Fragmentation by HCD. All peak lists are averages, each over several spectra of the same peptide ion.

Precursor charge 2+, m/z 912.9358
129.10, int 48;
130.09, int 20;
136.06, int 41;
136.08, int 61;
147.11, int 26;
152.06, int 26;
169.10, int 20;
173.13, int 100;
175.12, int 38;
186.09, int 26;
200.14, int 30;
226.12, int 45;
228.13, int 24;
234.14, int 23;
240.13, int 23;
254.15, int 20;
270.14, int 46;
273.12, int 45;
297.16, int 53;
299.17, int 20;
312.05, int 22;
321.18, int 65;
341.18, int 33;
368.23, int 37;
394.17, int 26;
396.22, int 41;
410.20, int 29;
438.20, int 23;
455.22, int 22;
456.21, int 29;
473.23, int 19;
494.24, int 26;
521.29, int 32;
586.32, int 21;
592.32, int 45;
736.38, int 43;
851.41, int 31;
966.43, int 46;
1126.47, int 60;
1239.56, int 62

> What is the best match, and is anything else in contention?
SLSANILC(cam)N(deam)DGSASISSK
Posterior probability: 99%

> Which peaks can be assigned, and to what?
y1 (147.11) | y2 (234.14) | y3 (321.18) | y5 (521.29) | y8 (736.38) | y9 (851.41) | y10 (966.43) | y11 (1126.47) | y12 (1239.56) | b5 (473.23) | b6 (586.32) | y1-H2O (129.10) | y1-NH3 (130.09) | b3-H2O (270.14) | b4-H2O (341.18) | b5-H2O (455.22) | b5-NH3 (456.21) | a2 (173.13) | internal AN (186.09) | internal NI-CO (200.14) | internal NI (228.13) | internal SAN (273.12) | internal ANI (299.17)

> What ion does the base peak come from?
The annotation at m/z 173.13 is a2, which stands for the first 2 residues (SL), charge 1+, minus CO.

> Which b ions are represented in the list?
b5 and b6.

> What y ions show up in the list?
y1, y2, y3, y5, y8, y9, y10, y11 and y12.